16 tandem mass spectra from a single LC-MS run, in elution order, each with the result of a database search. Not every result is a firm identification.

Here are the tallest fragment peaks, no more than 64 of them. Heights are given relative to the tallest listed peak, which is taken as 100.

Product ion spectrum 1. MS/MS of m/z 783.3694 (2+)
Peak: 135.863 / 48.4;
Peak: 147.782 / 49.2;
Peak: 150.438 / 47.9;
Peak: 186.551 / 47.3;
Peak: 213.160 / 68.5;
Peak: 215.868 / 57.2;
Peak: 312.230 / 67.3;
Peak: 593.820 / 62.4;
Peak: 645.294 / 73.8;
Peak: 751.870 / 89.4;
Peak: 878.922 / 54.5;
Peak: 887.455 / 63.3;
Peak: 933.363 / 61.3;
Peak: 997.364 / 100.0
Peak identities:
m/z 213.160: b2
m/z 312.230: b3
m/z 997.364: y8
Candidates, best first:
#1 IVVEKAEGEM[+15.9949]C[+57.0215]ER [90%]
Calculated monoisotopic mass: 1564.7225 Da
Mass error: +1.1 ppm
Organism: Bacillus atrophaeus

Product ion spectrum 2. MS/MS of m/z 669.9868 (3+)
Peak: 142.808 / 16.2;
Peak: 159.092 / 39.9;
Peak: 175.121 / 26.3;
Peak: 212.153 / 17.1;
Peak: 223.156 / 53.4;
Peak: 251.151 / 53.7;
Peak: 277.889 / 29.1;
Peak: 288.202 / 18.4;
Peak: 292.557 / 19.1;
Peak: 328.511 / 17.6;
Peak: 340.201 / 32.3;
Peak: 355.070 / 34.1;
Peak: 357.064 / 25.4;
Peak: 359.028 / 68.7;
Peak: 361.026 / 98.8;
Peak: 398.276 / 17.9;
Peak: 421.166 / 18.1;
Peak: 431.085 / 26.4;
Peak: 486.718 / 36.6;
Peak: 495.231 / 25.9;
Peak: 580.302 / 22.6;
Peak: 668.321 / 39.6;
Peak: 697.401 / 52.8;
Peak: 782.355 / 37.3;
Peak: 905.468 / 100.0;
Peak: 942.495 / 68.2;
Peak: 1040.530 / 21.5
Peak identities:
m/z 159.092: Imm-W
m/z 223.156: a2
m/z 251.151: b2
m/z 340.201: y3-H2O
m/z 668.321: b6
m/z 697.401: y6
Candidates, best first:
#1 HLGC[+57.0215]TVNWNNDPKNPNK [90%]
Calculated monoisotopic mass: 2006.9381 Da
Mass error: +0.2 ppm
Organism: Bacillus atrophaeus

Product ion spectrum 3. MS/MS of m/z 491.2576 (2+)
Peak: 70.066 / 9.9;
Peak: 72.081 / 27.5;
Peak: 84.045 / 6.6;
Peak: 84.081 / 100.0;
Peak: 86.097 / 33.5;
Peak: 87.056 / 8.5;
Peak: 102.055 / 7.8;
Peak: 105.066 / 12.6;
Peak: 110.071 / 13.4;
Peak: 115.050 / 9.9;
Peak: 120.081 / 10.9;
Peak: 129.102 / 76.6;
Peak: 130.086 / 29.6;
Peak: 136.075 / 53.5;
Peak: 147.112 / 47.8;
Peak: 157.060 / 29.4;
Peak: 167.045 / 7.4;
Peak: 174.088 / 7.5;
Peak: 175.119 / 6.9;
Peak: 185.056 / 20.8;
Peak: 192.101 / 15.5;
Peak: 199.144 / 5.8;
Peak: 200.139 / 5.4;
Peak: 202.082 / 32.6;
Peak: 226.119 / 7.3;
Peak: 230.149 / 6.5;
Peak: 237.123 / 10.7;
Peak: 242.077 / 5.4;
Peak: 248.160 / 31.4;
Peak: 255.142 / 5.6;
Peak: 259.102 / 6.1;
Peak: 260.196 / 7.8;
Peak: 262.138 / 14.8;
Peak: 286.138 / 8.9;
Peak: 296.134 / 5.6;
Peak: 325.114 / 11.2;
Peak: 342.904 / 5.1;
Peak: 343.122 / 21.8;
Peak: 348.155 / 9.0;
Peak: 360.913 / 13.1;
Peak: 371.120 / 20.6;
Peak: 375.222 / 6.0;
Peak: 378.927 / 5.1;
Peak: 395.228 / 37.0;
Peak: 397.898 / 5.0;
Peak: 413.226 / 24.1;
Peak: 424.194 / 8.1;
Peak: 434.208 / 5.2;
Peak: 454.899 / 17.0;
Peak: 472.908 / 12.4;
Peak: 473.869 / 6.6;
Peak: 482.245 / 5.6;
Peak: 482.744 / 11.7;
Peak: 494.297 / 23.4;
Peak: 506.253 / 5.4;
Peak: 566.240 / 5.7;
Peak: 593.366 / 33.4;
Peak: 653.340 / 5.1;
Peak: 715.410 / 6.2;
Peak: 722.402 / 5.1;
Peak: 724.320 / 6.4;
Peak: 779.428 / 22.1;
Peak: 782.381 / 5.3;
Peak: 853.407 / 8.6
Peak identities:
m/z 84.045: Imm-E-H2O
m/z 84.081: Imm-K-NH3
m/z 86.097: Imm-L/I
m/z 102.055: Imm-E
m/z 120.081: Imm-F
m/z 129.102: y1-H2O
m/z 130.086: y1-NH3
m/z 147.112: y1
m/z 200.139: b2
m/z 262.138: y2
m/z 375.222: y3
m/z 482.245: precursor-H2O²⁺
m/z 482.744: precursor-NH3²⁺
m/z 782.381: y6
m/z 853.407: y7
Candidates, best first:
#1 KAEFMLDK [95%]
Calculated monoisotopic mass: 980.5001 Da
Mass error: +0.6 ppm
Organism: Bacillus atrophaeus
Probable second peptide in the scan: SNGEVVFTK, 2+, precursor 490.76. Ions: b2 202.082, y2 248.160, b3 259.102, y3 395.228, y4 494.297, y5 593.366, y6 722.402, y7 779.428

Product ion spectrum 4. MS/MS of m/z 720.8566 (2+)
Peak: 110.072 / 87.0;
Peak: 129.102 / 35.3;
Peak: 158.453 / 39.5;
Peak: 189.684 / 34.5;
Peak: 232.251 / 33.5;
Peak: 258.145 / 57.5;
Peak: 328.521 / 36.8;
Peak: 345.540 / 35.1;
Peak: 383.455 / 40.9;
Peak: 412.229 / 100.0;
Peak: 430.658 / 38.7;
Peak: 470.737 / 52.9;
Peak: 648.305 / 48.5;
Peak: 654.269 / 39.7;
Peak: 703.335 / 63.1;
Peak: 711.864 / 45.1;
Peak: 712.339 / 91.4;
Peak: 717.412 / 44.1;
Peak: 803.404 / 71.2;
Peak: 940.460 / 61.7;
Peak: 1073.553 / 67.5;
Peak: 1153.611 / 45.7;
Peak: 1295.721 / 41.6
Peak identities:
m/z 110.072: Imm-H
m/z 129.102: y1-H2O
m/z 258.145: y2-NH3
m/z 412.229: y3
m/z 470.737: y7²⁺
m/z 648.305: y10-NH3²⁺
m/z 711.864: precursor-H2O²⁺
m/z 712.339: precursor-NH3²⁺
m/z 803.404: y6
m/z 940.460: y7
Candidates, best first:
#1 QC[+57.0215]LVHYLDHQK [90%]
Calculated monoisotopic mass: 1439.6980 Da
Mass error: +0.5 ppm
Organism: Bacillus atrophaeus

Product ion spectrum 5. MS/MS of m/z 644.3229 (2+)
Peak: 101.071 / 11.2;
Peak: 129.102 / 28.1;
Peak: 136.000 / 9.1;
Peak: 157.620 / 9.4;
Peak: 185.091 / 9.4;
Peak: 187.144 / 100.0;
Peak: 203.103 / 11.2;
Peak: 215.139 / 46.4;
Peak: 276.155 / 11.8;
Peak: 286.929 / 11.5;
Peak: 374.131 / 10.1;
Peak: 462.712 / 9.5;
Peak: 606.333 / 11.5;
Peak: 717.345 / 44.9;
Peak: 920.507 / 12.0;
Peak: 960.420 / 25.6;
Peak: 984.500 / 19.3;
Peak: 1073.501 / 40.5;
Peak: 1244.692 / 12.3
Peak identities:
m/z 101.071: Imm-Q
m/z 129.102: y1-H2O
m/z 187.144: a2
m/z 215.139: b2
m/z 276.155: y2
m/z 717.345: y6
m/z 960.420: y8
m/z 1073.501: y9
Candidates, best first:
#1 TIIDQPQTDEK [90%]
Calculated monoisotopic mass: 1286.6354 Da
Mass error: -3.2 ppm
Organism: Bacillus atrophaeus

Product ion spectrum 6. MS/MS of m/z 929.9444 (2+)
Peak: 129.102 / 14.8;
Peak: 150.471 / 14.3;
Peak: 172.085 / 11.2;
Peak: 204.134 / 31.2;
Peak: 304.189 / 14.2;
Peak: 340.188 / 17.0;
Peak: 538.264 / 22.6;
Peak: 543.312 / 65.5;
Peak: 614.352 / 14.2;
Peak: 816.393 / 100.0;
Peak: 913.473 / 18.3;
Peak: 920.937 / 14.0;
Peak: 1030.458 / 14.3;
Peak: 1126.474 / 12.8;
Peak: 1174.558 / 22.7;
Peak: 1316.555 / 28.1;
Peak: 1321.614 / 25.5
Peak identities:
m/z 129.102: y1-H2O
m/z 204.134: y2
m/z 340.188: int PLE
m/z 538.264: b5
m/z 543.312: y5
m/z 614.352: y6
m/z 920.937: precursor-H2O²⁺
m/z 1030.458: b9
m/z 1174.558: y11
m/z 1316.555: b12
m/z 1321.614: y12
Candidates, best first:
#1 LAESHFSEETNAPLEGK [90%]
Calculated monoisotopic mass: 1857.8745 Da
Mass error: -0.1 ppm
Organism: Bacillus atrophaeus

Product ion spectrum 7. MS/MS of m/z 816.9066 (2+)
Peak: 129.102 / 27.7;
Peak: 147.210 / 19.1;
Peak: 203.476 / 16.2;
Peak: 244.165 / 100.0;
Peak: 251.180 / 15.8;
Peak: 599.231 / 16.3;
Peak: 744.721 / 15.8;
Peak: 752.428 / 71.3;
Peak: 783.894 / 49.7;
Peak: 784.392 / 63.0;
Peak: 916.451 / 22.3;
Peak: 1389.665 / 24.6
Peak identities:
m/z 129.102: y1-H2O
m/z 244.165: y2
m/z 916.451: y9
m/z 1389.665: b13
Candidates, best first:
#1 DKTC[+57.0215]VIGNGMVVDPK [60%]

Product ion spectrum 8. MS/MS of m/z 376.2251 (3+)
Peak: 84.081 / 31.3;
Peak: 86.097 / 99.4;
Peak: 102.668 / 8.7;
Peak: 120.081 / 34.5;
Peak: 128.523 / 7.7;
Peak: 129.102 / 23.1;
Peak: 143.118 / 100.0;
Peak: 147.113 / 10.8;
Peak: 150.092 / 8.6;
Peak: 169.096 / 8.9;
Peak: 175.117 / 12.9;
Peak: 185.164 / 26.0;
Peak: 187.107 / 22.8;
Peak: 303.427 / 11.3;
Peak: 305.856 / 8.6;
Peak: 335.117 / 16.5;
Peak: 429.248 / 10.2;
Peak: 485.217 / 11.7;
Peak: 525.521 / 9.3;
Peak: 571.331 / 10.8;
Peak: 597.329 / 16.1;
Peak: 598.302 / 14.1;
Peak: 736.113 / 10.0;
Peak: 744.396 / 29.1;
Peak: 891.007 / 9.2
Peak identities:
m/z 84.081: Imm-K-NH3
m/z 86.097: Imm-L/I
m/z 120.081: Imm-F
m/z 129.102: y1-H2O
m/z 143.118: a2
m/z 147.113: y1
m/z 429.248: y7²⁺
m/z 485.217: int FHEA
m/z 597.329: y5
m/z 744.396: y6
Candidates, best first:
#1 GIVLFHEALK [90%]
Calculated monoisotopic mass: 1125.6546 Da
Mass error: -1.0 ppm
Organism: Bacillus atrophaeus

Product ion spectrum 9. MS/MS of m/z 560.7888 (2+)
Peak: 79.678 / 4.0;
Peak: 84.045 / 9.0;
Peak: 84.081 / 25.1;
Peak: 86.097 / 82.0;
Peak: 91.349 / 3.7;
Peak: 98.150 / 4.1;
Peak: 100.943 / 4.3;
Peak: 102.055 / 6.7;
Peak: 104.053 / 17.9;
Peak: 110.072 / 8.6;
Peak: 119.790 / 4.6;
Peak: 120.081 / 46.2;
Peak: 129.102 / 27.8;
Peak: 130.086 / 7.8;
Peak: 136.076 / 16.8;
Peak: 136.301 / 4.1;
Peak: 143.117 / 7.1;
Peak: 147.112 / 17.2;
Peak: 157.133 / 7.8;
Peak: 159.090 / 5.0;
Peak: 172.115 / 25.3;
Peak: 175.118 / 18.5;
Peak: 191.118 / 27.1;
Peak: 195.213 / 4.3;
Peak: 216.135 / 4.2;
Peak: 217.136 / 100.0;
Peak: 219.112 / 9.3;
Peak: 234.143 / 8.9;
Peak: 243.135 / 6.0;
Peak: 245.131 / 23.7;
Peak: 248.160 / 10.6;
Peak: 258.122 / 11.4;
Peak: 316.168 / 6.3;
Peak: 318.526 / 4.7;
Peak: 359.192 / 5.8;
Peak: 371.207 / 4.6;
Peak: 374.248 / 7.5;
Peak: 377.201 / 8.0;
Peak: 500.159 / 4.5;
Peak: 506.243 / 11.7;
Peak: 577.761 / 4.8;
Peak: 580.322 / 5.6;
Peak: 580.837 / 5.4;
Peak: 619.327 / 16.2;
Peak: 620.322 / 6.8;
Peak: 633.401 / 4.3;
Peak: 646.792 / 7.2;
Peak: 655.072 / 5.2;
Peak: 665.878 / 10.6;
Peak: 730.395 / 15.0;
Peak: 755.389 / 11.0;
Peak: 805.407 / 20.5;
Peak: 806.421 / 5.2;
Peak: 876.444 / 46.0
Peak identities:
m/z 84.045: Imm-E-H2O
m/z 84.081: Imm-K-NH3
m/z 86.097: Imm-L/I
m/z 102.055: Imm-E
m/z 104.053: Imm-M
m/z 129.102: y1-H2O
m/z 130.086: y1-NH3
m/z 147.112: y1
m/z 159.090: Imm-W
m/z 217.136: a2
m/z 243.135: int LE
m/z 245.131: b2
m/z 248.160: y2
m/z 258.122: int AW
m/z 316.168: b3
m/z 359.192: y3-H2O
m/z 371.207: int IAW
m/z 377.201: y3
m/z 506.243: y4
m/z 619.327: y5
m/z 805.407: y6
m/z 876.444: y7
Candidates, best first:
#1 MIAWLEETK [99%]
Calculated monoisotopic mass: 1119.5634 Da
Mass error: -0.3 ppm
Organism: Bacillus atrophaeus

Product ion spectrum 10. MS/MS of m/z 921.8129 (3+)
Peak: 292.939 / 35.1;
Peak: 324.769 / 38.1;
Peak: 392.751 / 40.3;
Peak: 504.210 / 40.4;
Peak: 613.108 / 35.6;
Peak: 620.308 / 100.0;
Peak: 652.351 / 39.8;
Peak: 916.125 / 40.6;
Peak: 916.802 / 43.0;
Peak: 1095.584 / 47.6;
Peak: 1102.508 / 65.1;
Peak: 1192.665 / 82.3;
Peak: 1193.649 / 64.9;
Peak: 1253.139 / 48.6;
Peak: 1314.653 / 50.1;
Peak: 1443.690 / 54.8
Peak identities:
m/z 504.210: b4
m/z 652.351: y12-NH3²⁺
m/z 916.125: precursor-NH3³⁺
m/z 1102.508: b10
m/z 1192.665: y11
m/z 1314.653: b12
m/z 1443.690: b13
Candidates, best first:
#1 KMEDAGLDIELVEQPVHKDDLAGLK [60%]

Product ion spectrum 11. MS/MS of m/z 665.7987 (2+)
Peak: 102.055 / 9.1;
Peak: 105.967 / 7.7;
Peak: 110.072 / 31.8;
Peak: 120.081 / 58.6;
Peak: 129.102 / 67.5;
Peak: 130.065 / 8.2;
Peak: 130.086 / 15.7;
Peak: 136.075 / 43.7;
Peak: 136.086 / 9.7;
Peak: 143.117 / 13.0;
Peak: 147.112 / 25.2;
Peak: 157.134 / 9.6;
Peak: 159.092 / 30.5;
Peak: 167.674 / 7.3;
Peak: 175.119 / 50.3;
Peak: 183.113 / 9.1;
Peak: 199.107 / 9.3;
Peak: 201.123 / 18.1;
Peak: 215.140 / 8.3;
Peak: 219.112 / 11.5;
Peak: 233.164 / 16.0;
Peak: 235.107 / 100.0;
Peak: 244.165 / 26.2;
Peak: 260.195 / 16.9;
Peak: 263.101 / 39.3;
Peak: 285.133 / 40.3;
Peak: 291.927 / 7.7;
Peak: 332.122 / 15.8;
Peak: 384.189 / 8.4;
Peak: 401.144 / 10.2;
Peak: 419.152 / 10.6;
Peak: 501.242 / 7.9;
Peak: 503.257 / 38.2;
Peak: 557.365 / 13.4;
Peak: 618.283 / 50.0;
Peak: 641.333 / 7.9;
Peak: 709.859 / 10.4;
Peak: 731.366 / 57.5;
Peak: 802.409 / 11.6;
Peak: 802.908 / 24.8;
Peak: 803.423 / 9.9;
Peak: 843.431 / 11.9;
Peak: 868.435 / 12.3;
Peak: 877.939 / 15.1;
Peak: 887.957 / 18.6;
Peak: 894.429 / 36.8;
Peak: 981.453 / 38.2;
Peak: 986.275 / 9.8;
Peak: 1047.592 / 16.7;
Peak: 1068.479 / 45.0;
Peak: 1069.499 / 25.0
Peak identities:
m/z 102.055: Imm-E
m/z 120.081: Imm-F
m/z 136.075: Imm-Y
m/z 175.119: y1
m/z 235.107: a2
m/z 263.101: b2
m/z 332.122: b3-H2O
m/z 419.152: b4-H2O
m/z 503.257: y4
m/z 618.283: y5
m/z 731.366: y6
m/z 894.429: y7
m/z 981.453: y8
Candidates, best first:
#1 DFSSYLDAQER [99%]
Calculated monoisotopic mass: 1329.5837 Da
Mass error: -0.6 ppm
Organism: Bacillus atrophaeus

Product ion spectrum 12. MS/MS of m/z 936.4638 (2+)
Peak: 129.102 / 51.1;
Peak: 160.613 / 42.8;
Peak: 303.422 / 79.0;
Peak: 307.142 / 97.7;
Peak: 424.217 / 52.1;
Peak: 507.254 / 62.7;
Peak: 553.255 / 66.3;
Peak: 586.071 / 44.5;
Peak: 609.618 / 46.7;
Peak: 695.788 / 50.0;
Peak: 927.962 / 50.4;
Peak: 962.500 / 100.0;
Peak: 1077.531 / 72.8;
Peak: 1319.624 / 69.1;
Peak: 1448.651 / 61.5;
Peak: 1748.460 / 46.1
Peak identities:
m/z 129.102: y1-H2O
m/z 307.142: y2
m/z 424.217: b4
m/z 507.254: y4
m/z 553.255: b5
m/z 962.500: y8
m/z 1077.531: y9
Candidates, best first:
#1 [-17.0265]-QAIQEEIDADRITVC[+57.0215]K [90%]
Calculated monoisotopic mass: 1870.9095 Da
Mass error: +1.9 ppm
Organism: Bacillus atrophaeus

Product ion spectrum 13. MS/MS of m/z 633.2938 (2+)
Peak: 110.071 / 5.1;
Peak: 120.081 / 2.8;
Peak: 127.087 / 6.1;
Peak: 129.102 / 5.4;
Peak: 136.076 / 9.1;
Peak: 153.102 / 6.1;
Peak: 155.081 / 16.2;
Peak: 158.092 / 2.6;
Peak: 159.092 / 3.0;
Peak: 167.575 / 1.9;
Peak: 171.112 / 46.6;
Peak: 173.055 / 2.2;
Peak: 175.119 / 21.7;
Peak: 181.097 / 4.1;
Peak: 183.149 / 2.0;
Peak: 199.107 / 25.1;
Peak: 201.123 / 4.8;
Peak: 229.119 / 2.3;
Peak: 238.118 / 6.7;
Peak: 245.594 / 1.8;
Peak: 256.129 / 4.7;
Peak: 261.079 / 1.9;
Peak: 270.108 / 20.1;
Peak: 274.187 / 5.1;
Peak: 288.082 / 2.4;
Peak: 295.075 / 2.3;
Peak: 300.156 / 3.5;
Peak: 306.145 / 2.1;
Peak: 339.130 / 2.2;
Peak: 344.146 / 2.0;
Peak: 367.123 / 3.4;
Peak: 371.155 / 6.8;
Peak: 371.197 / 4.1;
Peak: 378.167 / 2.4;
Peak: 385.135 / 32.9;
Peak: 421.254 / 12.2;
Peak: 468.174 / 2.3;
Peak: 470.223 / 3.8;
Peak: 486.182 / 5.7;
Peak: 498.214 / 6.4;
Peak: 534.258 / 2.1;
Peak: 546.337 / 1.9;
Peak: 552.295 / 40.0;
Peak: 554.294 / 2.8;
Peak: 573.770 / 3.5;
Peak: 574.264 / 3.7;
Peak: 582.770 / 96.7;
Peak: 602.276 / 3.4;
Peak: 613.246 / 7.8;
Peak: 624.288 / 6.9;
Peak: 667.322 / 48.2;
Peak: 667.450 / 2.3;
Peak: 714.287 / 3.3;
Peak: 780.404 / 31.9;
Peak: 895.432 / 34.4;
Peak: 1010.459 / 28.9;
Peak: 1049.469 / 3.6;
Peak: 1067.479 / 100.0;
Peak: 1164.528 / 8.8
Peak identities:
m/z 120.081: Imm-F
m/z 127.087: int PG-CO
m/z 155.081: int PG
m/z 158.092: y1-NH3
m/z 171.112: a2
m/z 173.055: int GD
m/z 175.119: y1
m/z 181.097: b2-H2O
m/z 199.107: b2
m/z 201.123: int DI-CO
m/z 229.119: int DI
m/z 238.118: b3-H2O
m/z 256.129: b3
m/z 270.108: int PGD
m/z 274.187: y2
m/z 288.082: int GDD
m/z 344.146: int DDI
m/z 371.155: b4
m/z 385.135: int PGDD
m/z 421.254: y3
m/z 468.174: b5-H2O
m/z 486.182: b5
m/z 552.295: y4
m/z 573.770: y10-H2O²⁺
m/z 582.770: y10²⁺
m/z 613.246: int PGDDID
m/z 624.288: precursor-H2O²⁺
m/z 667.322: y5
m/z 714.287: b7
m/z 780.404: y6
m/z 895.432: y7
m/z 1010.459: y8
m/z 1049.469: y9-H2O
m/z 1067.479: y9
m/z 1164.528: y10
Candidates, best first:
#1 TPGDDIDMFVR [99%]
Calculated monoisotopic mass: 1264.5758 Da
Mass error: -2.2 ppm
Organism: Bacillus atrophaeus

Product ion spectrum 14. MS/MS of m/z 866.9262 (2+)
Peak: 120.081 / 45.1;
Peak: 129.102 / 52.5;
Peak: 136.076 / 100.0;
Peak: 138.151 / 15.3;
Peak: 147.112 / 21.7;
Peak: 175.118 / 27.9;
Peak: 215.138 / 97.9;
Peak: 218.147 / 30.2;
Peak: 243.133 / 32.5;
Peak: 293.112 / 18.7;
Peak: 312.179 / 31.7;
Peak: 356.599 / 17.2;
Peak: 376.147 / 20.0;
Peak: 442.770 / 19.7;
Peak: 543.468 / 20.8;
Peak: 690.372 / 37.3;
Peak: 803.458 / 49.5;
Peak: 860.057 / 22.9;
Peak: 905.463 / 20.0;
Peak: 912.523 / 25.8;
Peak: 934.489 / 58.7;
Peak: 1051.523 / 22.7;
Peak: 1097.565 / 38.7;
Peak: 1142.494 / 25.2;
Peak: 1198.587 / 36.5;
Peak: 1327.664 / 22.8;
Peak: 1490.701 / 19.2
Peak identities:
m/z 129.102: y1-H2O
m/z 136.076: Imm-Y
m/z 147.112: y1
m/z 215.138: a2
m/z 243.133: b2
m/z 293.112: int YE
m/z 690.372: y6
m/z 803.458: y7
m/z 934.489: y8
m/z 1097.565: y9
m/z 1198.587: y10
m/z 1327.664: y11
m/z 1490.701: y12
Candidates, best first:
#1 EIYETYMINTLQSK [99%]
Calculated monoisotopic mass: 1731.8389 Da
Mass error: -0.6 ppm
Organism: Bacillus atrophaeus

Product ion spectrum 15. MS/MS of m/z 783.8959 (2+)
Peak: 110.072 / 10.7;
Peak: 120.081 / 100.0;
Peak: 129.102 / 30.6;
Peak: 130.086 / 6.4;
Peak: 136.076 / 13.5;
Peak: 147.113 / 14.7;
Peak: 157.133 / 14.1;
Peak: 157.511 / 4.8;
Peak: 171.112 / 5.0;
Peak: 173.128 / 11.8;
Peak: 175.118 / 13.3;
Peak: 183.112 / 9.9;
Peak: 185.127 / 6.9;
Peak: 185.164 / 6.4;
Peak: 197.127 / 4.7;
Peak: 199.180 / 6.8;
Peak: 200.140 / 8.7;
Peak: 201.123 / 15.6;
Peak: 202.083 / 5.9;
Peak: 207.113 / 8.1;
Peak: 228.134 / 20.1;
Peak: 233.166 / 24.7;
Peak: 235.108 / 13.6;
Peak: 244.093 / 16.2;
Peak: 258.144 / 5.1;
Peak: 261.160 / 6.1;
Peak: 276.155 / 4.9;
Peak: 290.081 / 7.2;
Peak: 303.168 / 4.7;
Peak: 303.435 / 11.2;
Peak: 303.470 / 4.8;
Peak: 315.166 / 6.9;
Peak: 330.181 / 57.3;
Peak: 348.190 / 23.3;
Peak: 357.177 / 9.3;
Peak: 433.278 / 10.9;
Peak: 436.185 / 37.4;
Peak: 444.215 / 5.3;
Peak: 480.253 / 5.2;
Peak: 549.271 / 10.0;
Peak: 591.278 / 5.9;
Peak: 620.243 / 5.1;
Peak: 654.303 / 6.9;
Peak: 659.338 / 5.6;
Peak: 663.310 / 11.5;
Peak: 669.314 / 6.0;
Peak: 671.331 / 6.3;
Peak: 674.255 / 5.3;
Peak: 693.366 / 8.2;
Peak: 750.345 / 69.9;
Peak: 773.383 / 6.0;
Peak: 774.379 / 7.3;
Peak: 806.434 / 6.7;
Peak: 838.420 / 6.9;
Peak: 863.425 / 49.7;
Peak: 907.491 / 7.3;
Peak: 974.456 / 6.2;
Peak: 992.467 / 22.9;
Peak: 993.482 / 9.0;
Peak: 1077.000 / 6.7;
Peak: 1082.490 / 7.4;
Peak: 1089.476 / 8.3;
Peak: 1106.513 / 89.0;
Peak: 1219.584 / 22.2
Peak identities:
m/z 120.081: Imm-F
m/z 129.102: y1-H2O
m/z 130.086: y1-NH3
m/z 147.113: y1
m/z 173.128: a2
m/z 183.112: b2-H2O
m/z 200.140: int IN-CO
m/z 201.123: b2
m/z 202.083: int SN
m/z 207.113: int SF-CO
m/z 228.134: int IN
m/z 233.166: int FI-CO
m/z 235.108: int SF
m/z 244.093: int NE
m/z 258.144: y2-H2O
m/z 261.160: int FI
m/z 276.155: y2
m/z 290.081: int C[+57.0215]E
m/z 315.166: int ISN
m/z 330.181: b3-H2O
m/z 348.190: b3
m/z 357.177: int INE
m/z 436.185: y3
m/z 549.271: y4
m/z 663.310: y5
m/z 750.345: y6
m/z 863.425: y7
m/z 974.456: y8-H2O
m/z 992.467: y8
m/z 1089.476: y9-NH3
m/z 1106.513: y9
m/z 1219.584: y10
Candidates, best first:
#1 ISFINEISNIC[+57.0215]EK [99%]
Calculated monoisotopic mass: 1565.7759 Da
Mass error: +0.8 ppm
Organism: Bacillus atrophaeus

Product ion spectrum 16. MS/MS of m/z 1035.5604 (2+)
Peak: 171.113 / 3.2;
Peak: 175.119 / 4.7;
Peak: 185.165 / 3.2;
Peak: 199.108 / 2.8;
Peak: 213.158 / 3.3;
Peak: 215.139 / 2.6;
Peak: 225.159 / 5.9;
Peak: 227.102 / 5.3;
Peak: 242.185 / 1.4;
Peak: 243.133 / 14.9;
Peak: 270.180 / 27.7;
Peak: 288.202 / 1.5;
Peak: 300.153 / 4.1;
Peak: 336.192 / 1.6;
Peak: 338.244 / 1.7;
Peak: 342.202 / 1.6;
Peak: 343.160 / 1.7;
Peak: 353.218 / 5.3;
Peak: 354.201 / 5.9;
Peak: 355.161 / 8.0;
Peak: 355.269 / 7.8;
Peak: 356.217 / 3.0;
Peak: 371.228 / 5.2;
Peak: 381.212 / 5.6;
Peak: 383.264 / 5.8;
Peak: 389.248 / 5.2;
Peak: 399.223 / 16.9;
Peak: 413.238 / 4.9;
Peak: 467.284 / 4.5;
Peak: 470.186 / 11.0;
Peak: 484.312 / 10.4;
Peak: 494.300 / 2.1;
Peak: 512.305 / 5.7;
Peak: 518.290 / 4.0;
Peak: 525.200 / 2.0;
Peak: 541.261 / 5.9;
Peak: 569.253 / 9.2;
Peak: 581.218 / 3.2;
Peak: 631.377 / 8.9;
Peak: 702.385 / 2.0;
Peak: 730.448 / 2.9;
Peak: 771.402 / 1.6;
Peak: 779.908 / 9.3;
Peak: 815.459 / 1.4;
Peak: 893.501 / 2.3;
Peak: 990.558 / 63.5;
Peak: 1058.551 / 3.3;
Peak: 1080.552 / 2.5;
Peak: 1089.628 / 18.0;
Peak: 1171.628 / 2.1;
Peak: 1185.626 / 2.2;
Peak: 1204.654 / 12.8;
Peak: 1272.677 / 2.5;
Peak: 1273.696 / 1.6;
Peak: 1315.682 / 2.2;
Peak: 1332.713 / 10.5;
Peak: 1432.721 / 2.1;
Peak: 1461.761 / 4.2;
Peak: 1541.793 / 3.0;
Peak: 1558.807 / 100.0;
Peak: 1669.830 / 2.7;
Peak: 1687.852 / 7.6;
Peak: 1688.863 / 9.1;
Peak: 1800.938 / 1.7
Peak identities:
m/z 171.113: b2
m/z 175.119: y1
m/z 185.165: int VL-CO
m/z 199.108: int EP-CO
m/z 213.158: int VL
m/z 215.139: int TI
m/z 227.102: int EP
m/z 242.185: a3
m/z 243.133: int LE
m/z 270.180: b3
m/z 288.202: y2
m/z 342.202: int VLE
m/z 343.160: int QDV
m/z 355.161: int PEQ
m/z 355.269: a4
m/z 383.264: b4
m/z 389.248: y3
m/z 399.223: int GVLE
m/z 470.186: int PEQD
m/z 484.312: a5
m/z 494.300: b5-H2O
m/z 512.305: b5
m/z 518.290: y4
m/z 569.253: int PEQDV
m/z 631.377: y5
m/z 730.448: y6
m/z 771.402: y13-NH3²⁺
m/z 779.908: y13²⁺
m/z 893.501: y7
m/z 990.558: y8
m/z 1080.552: b10
m/z 1089.628: y9
m/z 1204.654: y10
m/z 1315.682: y11-NH3
m/z 1332.713: y11
m/z 1461.761: y12
m/z 1541.793: y13-NH3
m/z 1558.807: y13
m/z 1669.830: y14-H2O
m/z 1687.852: y14
m/z 1688.863: y14 M+1
m/z 1800.938: y15
Candidates, best first:
#1 LGVLEPEQDVPYVLETIR [99%]
Calculated monoisotopic mass: 2069.1045 Da
Mass error: +0.9 ppm
Organism: Bacillus atrophaeus

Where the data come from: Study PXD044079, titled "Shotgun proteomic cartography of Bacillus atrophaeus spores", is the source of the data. The sample was prepared from Bacillus atrophaeus ATCC 9372. The sample: strain: ATCC 9372; material: spores; extract: SDS-PAGE single band, trypsin digest. Proteins were digested with trypsin. Which instrument? Q Exactive HF.